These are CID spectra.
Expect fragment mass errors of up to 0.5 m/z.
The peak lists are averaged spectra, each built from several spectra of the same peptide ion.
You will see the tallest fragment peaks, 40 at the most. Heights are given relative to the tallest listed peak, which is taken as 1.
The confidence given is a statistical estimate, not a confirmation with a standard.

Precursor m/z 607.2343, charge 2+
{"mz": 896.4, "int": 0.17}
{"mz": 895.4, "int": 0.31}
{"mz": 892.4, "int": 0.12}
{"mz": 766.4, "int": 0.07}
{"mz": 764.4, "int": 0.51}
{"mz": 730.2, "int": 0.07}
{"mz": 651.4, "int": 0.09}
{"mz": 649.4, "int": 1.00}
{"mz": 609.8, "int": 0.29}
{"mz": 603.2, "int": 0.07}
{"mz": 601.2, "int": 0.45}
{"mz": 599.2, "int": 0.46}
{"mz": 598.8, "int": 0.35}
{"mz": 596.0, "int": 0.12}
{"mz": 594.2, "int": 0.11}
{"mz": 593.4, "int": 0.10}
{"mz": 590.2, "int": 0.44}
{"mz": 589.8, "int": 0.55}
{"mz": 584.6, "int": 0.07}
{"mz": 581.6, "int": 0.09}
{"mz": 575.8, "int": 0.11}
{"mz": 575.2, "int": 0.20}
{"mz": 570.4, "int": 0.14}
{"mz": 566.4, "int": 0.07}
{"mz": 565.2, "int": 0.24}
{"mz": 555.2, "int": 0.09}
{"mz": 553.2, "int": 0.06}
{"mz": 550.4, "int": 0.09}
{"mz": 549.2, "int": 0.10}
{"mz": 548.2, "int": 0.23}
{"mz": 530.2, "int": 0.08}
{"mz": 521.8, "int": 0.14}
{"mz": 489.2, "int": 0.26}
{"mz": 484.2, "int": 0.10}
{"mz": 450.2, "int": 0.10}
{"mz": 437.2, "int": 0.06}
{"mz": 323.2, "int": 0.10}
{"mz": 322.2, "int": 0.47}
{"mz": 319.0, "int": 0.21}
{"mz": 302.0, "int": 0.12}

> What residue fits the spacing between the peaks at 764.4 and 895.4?
The match is methionine (M): gap 131.0, residue mass 131.0.

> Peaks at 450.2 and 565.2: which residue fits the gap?
It works out to 115.0, which fits aspartate (D) (residue mass 115.0).

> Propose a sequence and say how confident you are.
NGM[Oxidation]MDPDDFR (confidence 99%)

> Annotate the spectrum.
319.0 [b3], 322.2 [y2], 437.2 [y3], 450.2 [b4], 521.8 [y8^2+], 548.2 [b5-NH3], 549.2 [b5-NH3 isotope], 565.2 [b5], 649.4 [y5], 764.4 [y6], 892.4 [b8], 895.4 [y7], 896.4 [y7 isotope]

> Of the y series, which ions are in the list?
y2, y3, y5, y6, y7 and y8.

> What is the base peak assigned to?
The ion observed at m/z 649.4 is y5. It represents the last 5 residues (PDDFR), charge 1+.

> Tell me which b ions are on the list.
b3, b4, b5 and b8.